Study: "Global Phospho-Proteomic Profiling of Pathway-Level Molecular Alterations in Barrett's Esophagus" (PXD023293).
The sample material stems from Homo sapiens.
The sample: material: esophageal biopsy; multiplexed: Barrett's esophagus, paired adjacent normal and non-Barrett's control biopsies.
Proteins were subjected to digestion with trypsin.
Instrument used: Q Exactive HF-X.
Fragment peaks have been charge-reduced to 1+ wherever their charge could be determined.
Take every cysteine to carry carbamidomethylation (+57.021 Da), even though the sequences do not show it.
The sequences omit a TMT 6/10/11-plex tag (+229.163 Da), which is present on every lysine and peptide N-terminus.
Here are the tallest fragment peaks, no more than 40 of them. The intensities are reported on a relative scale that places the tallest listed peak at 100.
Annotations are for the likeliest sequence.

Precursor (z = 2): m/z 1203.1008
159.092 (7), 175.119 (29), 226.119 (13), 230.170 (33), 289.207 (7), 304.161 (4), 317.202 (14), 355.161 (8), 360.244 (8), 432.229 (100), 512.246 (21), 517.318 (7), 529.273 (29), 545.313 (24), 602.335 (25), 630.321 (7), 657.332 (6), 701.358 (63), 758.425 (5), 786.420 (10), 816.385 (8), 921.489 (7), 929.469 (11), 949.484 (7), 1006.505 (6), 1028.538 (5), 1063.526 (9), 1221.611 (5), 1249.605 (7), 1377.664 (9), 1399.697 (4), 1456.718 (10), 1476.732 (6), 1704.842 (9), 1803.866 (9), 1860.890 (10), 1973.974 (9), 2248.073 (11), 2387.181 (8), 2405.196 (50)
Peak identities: 175.119 -> y1 +R; 304.161 -> y2 +E; 529.273 -> y4 +PQ; 630.321 -> y5 +T; 701.358 -> y6 +A; 816.385 -> y7 +D; 929.469 -> y8 +L; 1028.538 -> y9 +V; 1399.697 -> y12 +GWQ; 1456.718 -> y13 +G; 1803.866 -> y16 +PSY; 1860.890 -> y17 +G; 317.202 -> b1 +S; 432.229 -> b2 +D; 545.313 -> b3 +L; 602.335 -> b4 +G; 786.420 -> b6 +PS; 949.484 -> b7 +Y; 1006.505 -> b8 +G; 1063.526 -> b9 +G; 1249.605 -> b10 +W; 1377.664 -> b11 +Q; 1476.732 -> b12 +V; 1704.842 -> b14 +LD; 1973.974 -> b17 +ATP; 512.246 -> y4-NH3; 289.207 -> a1; 517.318 -> a3; 758.425 -> a6; 921.489 -> a7; 1221.611 -> a10; 2405.196 -> precursor; 226.119 -> internal PQ; 355.161 -> internal PQE; 159.092 -> immonium W; 230.170 -> cleaved tag
Candidates, best first:
  SDLGPSYGGWQVLDATPQER	high, 99%
Modified residues: only the fixed ones; Elemental formula: C103[13C]4H162N27[15N]O35; Calculated mass: 2404.1862 Da; Observed mass: 2404.187 Da; Order taken from the database: P5-S6